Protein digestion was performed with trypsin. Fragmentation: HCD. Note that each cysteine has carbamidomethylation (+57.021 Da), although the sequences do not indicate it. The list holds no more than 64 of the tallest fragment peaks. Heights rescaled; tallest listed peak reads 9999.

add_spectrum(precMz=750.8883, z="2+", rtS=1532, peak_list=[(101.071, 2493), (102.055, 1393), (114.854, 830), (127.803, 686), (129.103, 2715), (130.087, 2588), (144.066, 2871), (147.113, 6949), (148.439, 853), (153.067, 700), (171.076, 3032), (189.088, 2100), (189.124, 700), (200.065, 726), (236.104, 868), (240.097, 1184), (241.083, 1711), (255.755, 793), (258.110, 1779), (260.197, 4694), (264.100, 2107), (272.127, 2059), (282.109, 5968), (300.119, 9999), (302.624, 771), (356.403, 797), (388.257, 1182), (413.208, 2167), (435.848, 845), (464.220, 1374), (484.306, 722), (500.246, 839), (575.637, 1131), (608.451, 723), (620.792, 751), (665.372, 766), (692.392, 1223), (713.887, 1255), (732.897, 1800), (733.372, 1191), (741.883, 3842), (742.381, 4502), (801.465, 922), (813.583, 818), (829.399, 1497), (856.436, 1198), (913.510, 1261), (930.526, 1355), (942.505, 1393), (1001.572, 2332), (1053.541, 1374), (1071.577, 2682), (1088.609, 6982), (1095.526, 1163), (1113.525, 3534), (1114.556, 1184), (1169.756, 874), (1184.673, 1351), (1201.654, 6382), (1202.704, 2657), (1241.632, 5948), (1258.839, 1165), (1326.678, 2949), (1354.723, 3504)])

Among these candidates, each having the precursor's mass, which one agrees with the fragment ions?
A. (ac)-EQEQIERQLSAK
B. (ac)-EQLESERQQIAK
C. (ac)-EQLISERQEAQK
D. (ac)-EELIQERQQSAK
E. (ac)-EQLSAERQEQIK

It is E, (ac)-EQLSAERQEQIK.

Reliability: 99%
Peak labels: imm(Q) at 101.071 | imm(E) at 102.055 | y1-H2O at 129.103 | y1-NH3 at 130.087 | a1 at 144.066 | y1 at 147.113 | internal QE-H2O at 240.097 | internal QE at 258.110 | y2 at 260.197 | a2 at 272.127 | b2-H2O at 282.109 | b2 at 300.119 | y3 at 388.257 | b3 at 413.208 | y11++ at 665.372 | precursor-H2O++ at 741.883 | precursor-NH3++ at 742.381 | y6 at 801.465 | b9-H2O at 1095.526 | b9 at 1113.525 | y10 at 1201.654